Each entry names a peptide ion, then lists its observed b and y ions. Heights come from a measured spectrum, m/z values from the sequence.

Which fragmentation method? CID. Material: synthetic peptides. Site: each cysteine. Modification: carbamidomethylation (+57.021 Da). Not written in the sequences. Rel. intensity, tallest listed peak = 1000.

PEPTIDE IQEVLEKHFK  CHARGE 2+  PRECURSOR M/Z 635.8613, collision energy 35
242.150 [400] [b2] | 294.181 [280] [y2] | 371.193 [440] [b3] | 401.235 [40] [y6 2+] | 420.745 [60] [b7 2+] | 431.240 [460] [y3]
450.769 [80] [y7 2+] | 470.261 [180] [b4] | 489.274 [220] [b8 2+] | 515.290 [220] [y8 2+] | 559.335 [420] [y4] | 562.809 [520] [b9 2+]
579.319 [560] [y9 2+] | 583.345 [200] [b5] | 688.378 [260] [y5] | 712.388 [320] [b6] | 801.462 [560] [y6] | 840.483 [180] [b7]
900.530 [540] [y7] | 977.541 [60] [b8] | 1029.573 [1000] [y8] | 1124.610 [280] [b9]

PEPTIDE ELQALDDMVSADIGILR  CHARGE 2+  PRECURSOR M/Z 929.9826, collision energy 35
288.203 [40] [y2] | 371.193 [20] [b3] | 401.287 [50] [y3] | 442.230 [30] [b4] | 458.309 [240] [y4] | 537.802 [60] [y10 2+]
555.314 [60] [b5] | 571.393 [180] [y5] | 652.829 [30] [y12 2+] | 670.341 [30] [b6] | 686.420 [310] [y6] | 757.457 [270] [y7]
785.368 [40] [b7] | 808.919 [110] [y15 2+] | 844.489 [1000] [y8] | 916.408 [110] [b8] | 943.557 [290] [y9] | 1015.477 [490] [b9]
1074.598 [120] [y10] | 1102.509 [110] [b10] | 1173.546 [70] [b11] | 1189.625 [160] [y11] | 1288.573 [70] [b12] | 1304.651 [390] [y12]
1401.657 [120] [b13] | 1417.736 [100] [y13] | 1458.678 [30] [b14] | 1488.773 [90] [y14] | 1571.762 [70] [b15] | 1684.846 [20] [b16]

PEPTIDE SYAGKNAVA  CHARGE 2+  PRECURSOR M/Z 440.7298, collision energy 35
189.123 [20] [y2] | 251.103 [250] [b2] | 251.653 [30] [y5 2+] | 315.682 [20] [y7 2+] | 322.140 [90] [b3] | 346.672 [60] [b7 2+]
374.203 [10] [y4] | 379.161 [20] [b4] | 396.206 [1000] [b8 2+] | 397.214 [30] [y8 2+] | 507.256 [20] [b5] | 559.320 [110] [y6]
630.357 [530] [y7] | 692.336 [150] [b7] | 791.405 [100] [b8]

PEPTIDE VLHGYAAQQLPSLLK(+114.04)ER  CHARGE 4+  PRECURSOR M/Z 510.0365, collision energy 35
175.119 [20] [y1] | 273.653 [40] [y3 2+] | 304.162 [100] [y2] | 319.522 [20] [y7 3+] | 321.174 [20] [b6 2+] | 330.195 [110] [y4 2+]
350.219 [20] [b3] | 356.692 [190] [b7 2+] | 386.737 [30] [y5 2+] | 399.903 [60] [y9 3+] | 407.240 [260] [b4] | 420.722 [710] [b8 2+]
430.253 [60] [y6 2+] | 442.589 [380] [y10 3+] | 466.268 [130] [y11 3+] | 478.780 [1000] [y7 2+] | 484.751 [510] [b9 2+] | 489.947 [80] [y12 3+]
535.322 [780] [y8 2+] | 541.293 [200] [b10 2+] | 546.299 [220] [y3] | 563.309 [10] [y14 3+] | 570.303 [40] [b5] | 578.661 [20] [b15 3+]
589.819 [10] [b11 2+] | 599.351 [640] [y9 2+] | 608.995 [60] [y15 3+] | 621.676 [20] [b16 3+] | 633.336 [50] [b12 2+] | 641.341 [160] [b6]
646.690 [40] [y16 3+] | 659.383 [130] [y4] | 663.380 [310] [y10 2+] | 689.878 [130] [b13 2+] | 698.899 [70] [y11 2+] | 712.378 [280] [b7]
734.418 [10] [y12 2+] | 746.420 [40] [b14 2+] | 772.468 [20] [y5] | 840.436 [60] [b8] | 859.500 [10] [y6] | 956.552 [90] [y7]
968.495 [40] [b9] | 969.531 [10] [y16 2+]

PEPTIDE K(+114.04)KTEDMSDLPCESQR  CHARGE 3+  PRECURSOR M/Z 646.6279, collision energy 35
388.671 [520] [y6 2+] | 390.210 [40] [y3] | 445.213 [80] [y7 2+] | 467.719 [30] [b7 2+] | 502.727 [10] [y8 2+] | 519.252 [40] [y4]
525.232 [120] [b8 2+] | 546.243 [20] [y9 2+] | 581.774 [1000] [b9 2+] | 601.330 [20] [b4] | 611.763 [20] [y10 2+] | 630.300 [40] [b10 2+]
679.283 [60] [y5] | 710.316 [30] [b11 2+] | 716.357 [10] [b5] | 774.837 [40] [b12 2+] | 776.336 [570] [y6] | 784.322 [10] [y13 2+]
818.353 [20] [b13 2+] | 847.398 [20] [b6] | 848.369 [10] [y14 2+] | 882.382 [40] [b14 2+] | 889.420 [30] [y7] | 934.430 [20] [b7]
1004.447 [20] [y8] | 1049.457 [40] [b8] | 1162.541 [130] [b9]

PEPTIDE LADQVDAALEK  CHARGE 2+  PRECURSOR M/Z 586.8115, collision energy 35
185.128 [100] [b2] | 276.155 [60] [y2] | 300.155 [120] [b3] | 389.239 [130] [y3] | 428.214 [180] [b4] | 437.237 [20] [y8 2+]
460.277 [140] [y4] | 494.751 [330] [y9 2+] | 527.282 [270] [b5] | 530.269 [60] [y10 2+] | 531.314 [190] [y5] | 642.309 [90] [b6]
646.341 [1000] [y6] | 713.346 [60] [b7] | 745.409 [720] [y7] | 784.384 [80] [b8] | 873.468 [230] [y8] | 897.468 [80] [b9]
988.495 [840] [y9] | 1026.510 [80] [b10] | 1059.532 [120] [y10]

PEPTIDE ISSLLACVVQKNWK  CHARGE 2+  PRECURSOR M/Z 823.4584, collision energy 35
288.155 [80] [b3] | 333.192 [160] [y2] | 401.239 [160] [b4] | 447.235 [310] [y3] | 451.266 [30] [y7 2+] | 514.324 [90] [b5]
531.282 [50] [y8 2+] | 566.800 [50] [y9 2+] | 575.330 [300] [y4] | 585.361 [110] [b6] | 600.344 [30] [b11 2+] | 623.342 [210] [y10 2+]
657.366 [100] [b12 2+] | 679.884 [180] [y11 2+] | 703.389 [360] [y5] | 723.400 [470] [y12 2+] | 745.391 [60] [b7] | 750.406 [210] [b13 2+]
766.916 [370] [y13 2+] | 802.457 [580] [y6] | 844.460 [70] [b8] | 901.525 [300] [y7] | 943.528 [140] [b9] | 1061.556 [790] [y8]
1071.587 [140] [b10] | 1132.593 [1000] [y9] | 1199.682 [100] [b11] | 1245.677 [270] [y10] | 1313.725 [290] [b12] | 1358.761 [20] [y11]
1445.793 [30] [y12] | 1499.804 [160] [b13]

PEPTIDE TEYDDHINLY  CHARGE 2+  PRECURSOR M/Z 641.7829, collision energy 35
182.081 [40] [y1] | 231.098 [250] [b2] | 295.165 [220] [y2] | 394.161 [60] [b3] | 409.208 [50] [y3] | 494.704 [150] [b8 2+]
509.188 [30] [b4] | 522.292 [30] [y4] | 526.738 [80] [y8 2+] | 551.246 [1000] [b9 2+] | 591.259 [10] [y9 2+] | 624.215 [240] [b5]
659.351 [20] [y5] | 761.274 [50] [b6] | 774.378 [50] [y6] | 874.358 [170] [b7] | 889.405 [150] [y7] | 988.401 [470] [b8]
1052.468 [840] [y8] | 1101.485 [680] [b9]

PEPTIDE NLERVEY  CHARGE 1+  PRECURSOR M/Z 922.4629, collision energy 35
357.177 [80] [b3] | 513.278 [370] [b4] | 566.293 [560] [y4] | 612.346 [200] [b5] | 695.336 [40] [y5] | 741.389 [1000] [b6]
808.420 [60] [y6]

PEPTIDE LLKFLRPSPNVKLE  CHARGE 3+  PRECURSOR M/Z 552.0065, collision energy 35
227.175 [82] [b2] | 261.145 [143] [y2] | 350.205 [41] [y6 2+] | 355.270 [41] [b3] | 386.266 [102] [b6 2+] | 389.239 [82] [y3]
393.721 [20] [y7 2+] | 434.792 [41] [b7 2+] | 442.248 [82] [y8 2+] | 478.308 [225] [b8 2+] | 488.308 [61] [y4] | 502.339 [225] [b4]
520.298 [367] [y9 2+] | 526.834 [41] [b9 2+] | 576.840 [674] [y10 2+] | 583.856 [204] [b10 2+] | 602.351 [20] [y5] | 615.423 [82] [b5]
633.390 [408] [b11 2+] | 650.375 [816] [y11 2+] | 697.438 [490] [b12 2+] | 699.404 [102] [y6] | 714.422 [1000] [y12 2+] | 753.980 [551] [b13 2+]
770.964 [265] [y13 2+] | 771.524 [408] [b6] | 883.488 [82] [y8] | 955.609 [204] [b8] | 1039.589 [82] [y9]

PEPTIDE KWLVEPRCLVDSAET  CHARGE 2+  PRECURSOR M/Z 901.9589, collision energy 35
315.182 [30] [b2] | 428.266 [50] [b3] | 522.204 [10] [y5] | 525.748 [20] [y9 2+] | 527.334 [120] [b4] | 591.826 [10] [b9 2+]
621.273 [20] [y6] | 638.796 [50] [y11 2+] | 641.360 [80] [b10 2+] | 656.377 [200] [b5] | 688.330 [30] [y12 2+] | 698.874 [510] [b11 2+]
734.357 [10] [y7] | 742.390 [130] [b12 2+] | 744.872 [20] [y13 2+] | 753.429 [20] [b6] | 777.909 [420] [b13 2+] | 837.911 [120] [y14 2+]
842.430 [1000] [b14 2+] | 909.531 [20] [b7] | 1050.488 [20] [y9] | 1069.561 [20] [b8] | 1147.541 [620] [y10] | 1182.645 [50] [b9]
1276.584 [220] [y11] | 1281.714 [110] [b10] | 1375.652 [150] [y12] | 1396.741 [60] [b11] | 1488.736 [160] [y13] | 1554.810 [20] [b13]
1674.816 [50] [y14]

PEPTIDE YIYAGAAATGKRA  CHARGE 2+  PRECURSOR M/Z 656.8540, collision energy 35
246.156 [20] [y2] | 277.155 [140] [b2] | 337.701 [10] [y7 2+] | 374.251 [20] [y3] | 401.730 [80] [y9 2+] | 431.272 [130] [y4]
437.249 [110] [y10 2+] | 440.218 [140] [b3] | 511.255 [50] [b4] | 518.780 [1000] [y11 2+] | 532.320 [210] [y5] | 568.277 [40] [b5]
575.322 [100] [y12 2+] | 603.357 [340] [y6] | 612.330 [150] [b12 2+] | 639.314 [140] [b6] | 674.394 [380] [y7] | 710.351 [60] [b7]
745.432 [180] [y8] | 781.388 [40] [b8] | 802.453 [750] [y9] | 873.490 [390] [y10] | 882.436 [20] [b9] | 1036.553 [480] [y11]

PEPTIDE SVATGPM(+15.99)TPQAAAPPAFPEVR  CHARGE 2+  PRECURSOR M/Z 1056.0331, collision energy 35
500.283 [150] [y4] | 647.351 [80] [y5] | 726.386 [10] [y14 2+] | 761.350 [20] [b8] | 815.441 [50] [y7] | 848.430 [110] [y16 2+]
876.941 [120] [y17 2+] | 912.494 [1000] [y8] | 927.464 [140] [y18 2+] | 962.983 [100] [y19 2+] | 983.531 [180] [y9] | 1125.605 [30] [y11]
1128.535 [40] [b12] | 1199.573 [230] [b13] | 1296.625 [20] [b14] | 1350.716 [210] [y13] | 1451.764 [30] [y14] | 1464.715 [30] [b16]
1611.784 [70] [b17] | 1936.947 [10] [b20]